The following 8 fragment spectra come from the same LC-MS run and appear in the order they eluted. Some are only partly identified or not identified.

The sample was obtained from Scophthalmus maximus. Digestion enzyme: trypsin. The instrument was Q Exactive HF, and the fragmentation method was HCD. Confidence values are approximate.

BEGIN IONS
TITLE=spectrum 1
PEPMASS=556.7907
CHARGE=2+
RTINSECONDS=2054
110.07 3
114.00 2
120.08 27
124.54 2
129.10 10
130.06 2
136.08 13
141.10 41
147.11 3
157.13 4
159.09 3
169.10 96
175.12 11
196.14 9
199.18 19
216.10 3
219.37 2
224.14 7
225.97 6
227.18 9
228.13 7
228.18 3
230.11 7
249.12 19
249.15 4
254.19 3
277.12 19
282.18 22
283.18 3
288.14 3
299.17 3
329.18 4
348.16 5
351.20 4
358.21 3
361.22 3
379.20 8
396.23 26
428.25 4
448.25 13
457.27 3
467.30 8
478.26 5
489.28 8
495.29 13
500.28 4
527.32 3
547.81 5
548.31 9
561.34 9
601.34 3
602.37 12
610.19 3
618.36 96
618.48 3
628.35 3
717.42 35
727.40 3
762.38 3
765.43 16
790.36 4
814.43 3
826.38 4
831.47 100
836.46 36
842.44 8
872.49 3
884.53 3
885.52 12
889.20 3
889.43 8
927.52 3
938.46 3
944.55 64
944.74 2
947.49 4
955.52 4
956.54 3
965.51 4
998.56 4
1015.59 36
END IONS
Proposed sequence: FEAYISNLR (fairly high)
Annotated peaks: y1+ 175.12; y4+ 489.28; y5+ 602.37; y6+ 765.43; y7+ 836.46; y8+ 965.51; b2+ 277.12; b3+ 348.16; b8+ 938.46; y8-H2O+ 947.49; a2+ 249.12; imm(F) 120.08; imm(Y) 136.08

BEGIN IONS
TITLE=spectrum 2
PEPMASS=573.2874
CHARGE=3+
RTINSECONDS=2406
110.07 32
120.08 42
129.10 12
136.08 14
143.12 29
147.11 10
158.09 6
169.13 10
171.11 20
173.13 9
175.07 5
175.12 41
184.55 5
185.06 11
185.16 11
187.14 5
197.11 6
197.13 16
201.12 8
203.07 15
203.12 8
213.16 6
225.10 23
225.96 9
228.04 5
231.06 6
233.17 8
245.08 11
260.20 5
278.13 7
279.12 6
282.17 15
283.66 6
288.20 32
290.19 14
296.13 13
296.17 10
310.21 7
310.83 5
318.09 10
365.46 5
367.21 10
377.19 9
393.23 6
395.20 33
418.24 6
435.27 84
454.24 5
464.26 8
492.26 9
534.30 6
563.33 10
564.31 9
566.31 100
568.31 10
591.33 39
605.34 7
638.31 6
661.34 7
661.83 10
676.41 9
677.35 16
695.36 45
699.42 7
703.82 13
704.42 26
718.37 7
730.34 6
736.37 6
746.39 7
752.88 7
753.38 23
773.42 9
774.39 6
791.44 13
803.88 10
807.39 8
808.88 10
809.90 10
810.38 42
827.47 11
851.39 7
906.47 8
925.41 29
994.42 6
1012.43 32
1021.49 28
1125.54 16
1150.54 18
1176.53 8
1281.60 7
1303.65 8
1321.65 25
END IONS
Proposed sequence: VASHPVLSDDEMFLR as its M+2 isotope (high)
Annotated peaks: y1+ 175.12; y2+ 288.20; y3+ 435.27; y4+ 566.31; y4++ 283.66; y5+ 695.36; y6+ 810.38; y7+ 925.41; y8+ 1012.43; y9+ 1125.54; y11+ 1321.65; y11++ 661.34; y14++ 808.88; b2+ 171.11; b4+ 395.20; b5+ 492.26; b6+ 591.33; b6++ 296.17; b7+ 704.42; b8+ 791.44; b9+ 906.47; b10+ 1021.49; b11+ 1150.54; b12+ 1281.60; y1-NH3+ 158.09; y3-NH3+ 418.24; y5-H2O+ 677.35; y8-H2O+ 994.42; y11-H2O+ 1303.65; b4-H2O+ 377.19; b8-H2O+ 773.42; a2+ 143.12; a4+ 367.21; a6+ 563.33; a7+ 676.41; internal-PV-CO 169.13; internal-LS-CO 173.13; internal-SD-CO 175.07; internal-SD-H2O 185.06; internal-VL-CO 185.16; internal-PV 197.13; internal-LS 201.12; internal-SD 203.07; internal-VL 213.16; internal-SH 225.10; internal-DD 231.06; internal-DE 245.08; internal-ASH-H2O 278.13; internal-MF 279.12; internal-ASH 296.13; internal-PVL 310.21; internal-SDD 318.09; imm(H) 110.07; imm(F) 120.08

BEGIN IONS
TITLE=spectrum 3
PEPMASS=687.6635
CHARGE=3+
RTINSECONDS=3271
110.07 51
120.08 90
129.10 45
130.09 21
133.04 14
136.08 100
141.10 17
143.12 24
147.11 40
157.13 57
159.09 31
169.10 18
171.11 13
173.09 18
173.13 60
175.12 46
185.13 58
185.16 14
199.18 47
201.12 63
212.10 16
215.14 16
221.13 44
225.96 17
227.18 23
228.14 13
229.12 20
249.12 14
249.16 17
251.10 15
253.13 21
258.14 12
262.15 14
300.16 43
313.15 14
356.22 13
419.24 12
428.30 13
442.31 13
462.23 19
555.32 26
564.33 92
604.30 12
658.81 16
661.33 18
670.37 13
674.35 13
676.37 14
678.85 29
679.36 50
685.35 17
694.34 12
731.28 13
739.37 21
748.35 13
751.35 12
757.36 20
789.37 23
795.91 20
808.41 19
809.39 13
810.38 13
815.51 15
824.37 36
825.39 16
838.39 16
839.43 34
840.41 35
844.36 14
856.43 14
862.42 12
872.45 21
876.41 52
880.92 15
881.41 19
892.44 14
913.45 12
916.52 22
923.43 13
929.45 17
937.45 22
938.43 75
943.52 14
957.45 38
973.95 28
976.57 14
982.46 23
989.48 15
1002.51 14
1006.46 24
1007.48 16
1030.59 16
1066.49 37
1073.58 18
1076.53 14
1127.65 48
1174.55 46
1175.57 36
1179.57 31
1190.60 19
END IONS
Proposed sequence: LADLMEAHLEEFAQAESR as its M+1 isotope (high)
Annotated peaks: y1+ 175.12; y2+ 262.15; y4+ 462.23; y6+ 661.33; y7+ 808.41; y8+ 937.45; y9+ 1066.49; y10+ 1179.57; y11++ 658.81; y12++ 694.34; y14++ 824.37; y15++ 880.92; y16++ 938.43; y17++ 973.95; b2+ 185.13; b3+ 300.16; b8+ 881.41; a2+ 157.13; imm(H) 110.07; imm(F) 120.08

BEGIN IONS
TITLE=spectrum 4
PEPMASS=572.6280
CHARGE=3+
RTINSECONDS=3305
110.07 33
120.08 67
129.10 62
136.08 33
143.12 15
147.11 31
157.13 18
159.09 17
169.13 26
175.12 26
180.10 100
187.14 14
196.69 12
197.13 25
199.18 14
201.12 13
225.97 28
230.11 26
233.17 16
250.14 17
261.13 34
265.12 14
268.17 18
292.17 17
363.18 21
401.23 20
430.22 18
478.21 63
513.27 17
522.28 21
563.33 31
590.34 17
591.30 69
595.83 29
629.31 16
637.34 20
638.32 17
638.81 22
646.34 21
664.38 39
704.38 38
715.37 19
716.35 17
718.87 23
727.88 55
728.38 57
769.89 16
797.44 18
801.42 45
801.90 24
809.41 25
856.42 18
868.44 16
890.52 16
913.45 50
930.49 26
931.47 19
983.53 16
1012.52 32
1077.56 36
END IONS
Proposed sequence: IM[+15.9949]YTIFEHTFQIR as its M+1 isotope (high)
Annotated peaks: y1+ 175.12; y4+ 563.33; y5+ 664.38; y7+ 930.49; y8+ 1077.56; y9++ 595.83; y10++ 646.34; y11++ 727.88; b2+ 261.13; b5+ 638.32; y7-NH3+ 913.45; y10-H2O++ 637.34; y11-H2O++ 718.87; b2-CH4SO+ 197.13; imm(H) 110.07; imm(F) 120.08; imm(Y) 136.08; y11++ 13C 728.38

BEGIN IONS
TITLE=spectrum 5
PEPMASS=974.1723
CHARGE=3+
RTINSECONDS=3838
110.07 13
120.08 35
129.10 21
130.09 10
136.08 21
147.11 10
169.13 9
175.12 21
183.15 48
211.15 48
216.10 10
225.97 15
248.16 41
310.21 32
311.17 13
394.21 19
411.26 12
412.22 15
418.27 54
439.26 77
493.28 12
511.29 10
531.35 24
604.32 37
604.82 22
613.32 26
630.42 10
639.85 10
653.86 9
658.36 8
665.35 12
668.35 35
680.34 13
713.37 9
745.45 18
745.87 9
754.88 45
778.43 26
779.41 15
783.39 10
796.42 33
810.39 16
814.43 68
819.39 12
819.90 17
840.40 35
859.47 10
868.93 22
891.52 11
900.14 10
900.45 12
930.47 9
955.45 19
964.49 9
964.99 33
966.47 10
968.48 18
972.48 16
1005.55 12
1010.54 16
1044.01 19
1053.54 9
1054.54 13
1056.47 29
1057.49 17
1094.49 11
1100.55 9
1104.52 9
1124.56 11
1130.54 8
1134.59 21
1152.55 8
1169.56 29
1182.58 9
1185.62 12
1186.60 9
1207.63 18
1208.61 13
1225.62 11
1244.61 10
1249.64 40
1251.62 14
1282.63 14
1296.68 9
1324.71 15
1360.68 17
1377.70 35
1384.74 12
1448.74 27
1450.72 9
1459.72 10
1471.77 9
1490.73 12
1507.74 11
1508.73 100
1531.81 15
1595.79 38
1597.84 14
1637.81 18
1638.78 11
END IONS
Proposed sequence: EKLEQSVPVNTVFAQDEM[+15.9949]IDVIGITK as its M+1 isotope (high)
Annotated peaks: y1+ 147.11; y2+ 248.16; y4+ 418.27; y5+ 531.35; y6+ 630.42; y7+ 745.45; y9+ 1005.55; y10+ 1134.59; y11+ 1249.64; y12+ 1377.70; y13+ 1448.74; y14+ 1595.79; y19++ 1053.54; b7+ 814.43; b9+ 1010.54; b11++ 613.32; b12+ 1324.71; b13+ 1471.77; b22++ 1251.62; y1-H2O+ 129.10; y1-NH3+ 130.09; y12-NH3+ 1360.68; y12-H2O++ 680.34; y13-CH4SO+ 1384.74; y14-CH4SO+ 1531.81; b7-H2O+ 796.42; b11-H2O+ 1207.63; b11-NH3+ 1208.61; b11-H2O++ 604.32; b11-NH3++ 604.82; b12-H2O++ 653.86; internal-PVN 311.17; internal-QSVP 412.22; internal-PVNTV 511.29; internal-PVNTVF 658.36; imm(F) 120.08

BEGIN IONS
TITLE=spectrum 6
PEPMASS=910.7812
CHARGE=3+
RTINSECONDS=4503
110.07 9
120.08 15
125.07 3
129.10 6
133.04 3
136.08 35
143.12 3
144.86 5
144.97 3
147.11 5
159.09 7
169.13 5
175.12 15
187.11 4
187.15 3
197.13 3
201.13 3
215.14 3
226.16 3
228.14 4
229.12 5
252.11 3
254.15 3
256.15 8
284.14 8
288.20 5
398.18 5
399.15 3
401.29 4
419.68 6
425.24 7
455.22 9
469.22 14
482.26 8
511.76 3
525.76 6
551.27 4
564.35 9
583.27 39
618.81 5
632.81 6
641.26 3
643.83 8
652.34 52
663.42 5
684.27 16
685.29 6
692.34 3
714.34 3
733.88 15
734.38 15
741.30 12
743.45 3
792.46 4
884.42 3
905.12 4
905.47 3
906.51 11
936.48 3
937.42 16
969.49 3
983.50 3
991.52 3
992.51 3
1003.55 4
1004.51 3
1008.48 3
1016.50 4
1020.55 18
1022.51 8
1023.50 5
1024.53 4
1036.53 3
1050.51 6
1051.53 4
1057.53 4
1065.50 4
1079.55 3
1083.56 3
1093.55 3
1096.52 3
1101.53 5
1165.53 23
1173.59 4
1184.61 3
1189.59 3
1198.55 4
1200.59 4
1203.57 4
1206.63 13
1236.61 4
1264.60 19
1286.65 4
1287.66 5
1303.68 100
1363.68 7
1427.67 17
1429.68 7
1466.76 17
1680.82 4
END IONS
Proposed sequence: NHM[+15.9949]N[+0.9840]GIGPVLDVYPWNNEVYLIR (fairly high)
Annotated peaks: y1+ 175.12; y2+ 288.20; y3+ 401.29; y4+ 564.35; y5+ 663.42; y6+ 792.46; y7+ 906.51; y8+ 1020.55; y9+ 1206.63; y10+ 1303.68; y10++ 652.34; y11+ 1466.76; y11++ 733.88; y13+ 1680.82; b2+ 252.11; b3+ 399.15; b6+ 684.27; b7+ 741.30; b8++ 419.68; b9+ 937.42; b9++ 469.22; b10+ 1050.51; b10++ 525.76; b11+ 1165.53; b11++ 583.27; b12+ 1264.60; b12++ 632.81; b13+ 1427.67; b13++ 714.34; y9-NH3+ 1189.59; y10-NH3+ 1286.65; y10-NH3++ 643.83; b11-CH4SO+ 1101.53; b13-CH4SO+ 1363.68; a10+ 1022.51; a12+ 1236.61; p-NH3+++ 905.12; internal-PV-CO 169.13; internal-PV 197.13; internal-LD-CO 201.13; internal-GIG 228.14; internal-LD 229.12; internal-GPV 254.15; internal-PW-CO 256.15; internal-PW 284.14; internal-PWN 398.18; internal-PVLD 425.24; imm(H) 110.07; imm(Y) 136.08; imm(W) 159.09; y11++ 13C 734.38; y10-NH3+ 13C 1287.66

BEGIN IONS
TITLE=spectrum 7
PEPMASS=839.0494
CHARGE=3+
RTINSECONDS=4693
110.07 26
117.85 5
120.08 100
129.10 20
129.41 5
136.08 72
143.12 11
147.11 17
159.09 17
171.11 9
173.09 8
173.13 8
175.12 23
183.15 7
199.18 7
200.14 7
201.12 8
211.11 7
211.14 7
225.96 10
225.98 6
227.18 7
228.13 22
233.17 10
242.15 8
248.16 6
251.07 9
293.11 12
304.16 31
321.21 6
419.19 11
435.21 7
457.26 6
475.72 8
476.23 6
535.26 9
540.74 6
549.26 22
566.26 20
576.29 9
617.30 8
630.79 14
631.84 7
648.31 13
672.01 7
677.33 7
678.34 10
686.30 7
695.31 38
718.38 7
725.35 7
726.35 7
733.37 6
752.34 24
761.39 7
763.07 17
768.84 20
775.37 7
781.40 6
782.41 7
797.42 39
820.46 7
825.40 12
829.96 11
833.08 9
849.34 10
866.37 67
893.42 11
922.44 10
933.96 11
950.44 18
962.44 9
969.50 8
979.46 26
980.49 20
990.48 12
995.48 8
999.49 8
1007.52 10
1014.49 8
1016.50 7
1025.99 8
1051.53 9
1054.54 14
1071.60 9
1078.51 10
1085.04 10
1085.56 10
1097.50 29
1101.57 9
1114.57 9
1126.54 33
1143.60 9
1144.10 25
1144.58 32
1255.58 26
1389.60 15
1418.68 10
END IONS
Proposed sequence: STHHLTTN[+0.9840]GFYEFLNWFDER (fairly high)
Annotated peaks: y1+ 175.12; y2+ 304.16; y3+ 419.19; y4+ 566.26; y5+ 752.34; y6+ 866.37; y7+ 979.46; y8+ 1126.54; y9+ 1255.58; b5+ 576.29; b6+ 677.33; b8+ 893.42; b9+ 950.44; b9++ 475.72; b10+ 1097.50; b10++ 549.26; b11++ 630.79; b12+ 1389.60; b12++ 695.31; b13++ 768.84; y6-NH3+ 849.34; y7-NH3+ 962.44; b10-NH3++ 540.74; b12-H2O++ 686.30; a9+ 922.44; internal-LN-CO 200.14; internal-LN 228.13; internal-YE 293.11; imm(H) 110.07; imm(F) 120.08; imm(Y) 136.08; imm(W) 159.09

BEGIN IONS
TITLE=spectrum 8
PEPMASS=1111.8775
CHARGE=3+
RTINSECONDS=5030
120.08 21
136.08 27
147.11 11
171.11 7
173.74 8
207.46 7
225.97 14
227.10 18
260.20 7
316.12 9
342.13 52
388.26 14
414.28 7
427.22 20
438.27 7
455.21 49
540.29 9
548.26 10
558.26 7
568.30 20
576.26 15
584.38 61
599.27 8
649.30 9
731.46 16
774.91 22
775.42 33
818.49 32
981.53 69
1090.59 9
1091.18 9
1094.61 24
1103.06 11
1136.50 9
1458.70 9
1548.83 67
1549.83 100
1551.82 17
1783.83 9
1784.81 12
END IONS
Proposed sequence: EGEFISMGVN[+0.9840]AGGNSYGIPEDLIYSFPVQIK as its M+1 isotope (low); EGEFISMGVNAGGNSYGIPEDLIYSFPVQIK as its M+2 isotope (very low); EGEFISMGVNAGGN[+0.9840]SYGIPEDLIYSFPVQIK as its M+1 isotope (very low)
Annotated peaks for the first candidate: y1+ 147.11; y2+ 260.20; y3+ 388.26; y5+ 584.38; y6+ 731.46; y7+ 818.49; y8+ 981.53; y9+ 1094.61; y13+ 1548.83; y13++ 774.91; b3+ 316.12; b5+ 576.26; b11+ 1136.50; b18+ 1784.81; b5-H2O+ 558.26; internal-GI 171.11; internal-PE 227.10; internal-PED 342.13; internal-IPED 455.21; internal-PEDLI 568.30; imm(F) 120.08; imm(Y) 136.08; y13++ 13C 775.42; y13+ 13C 1549.83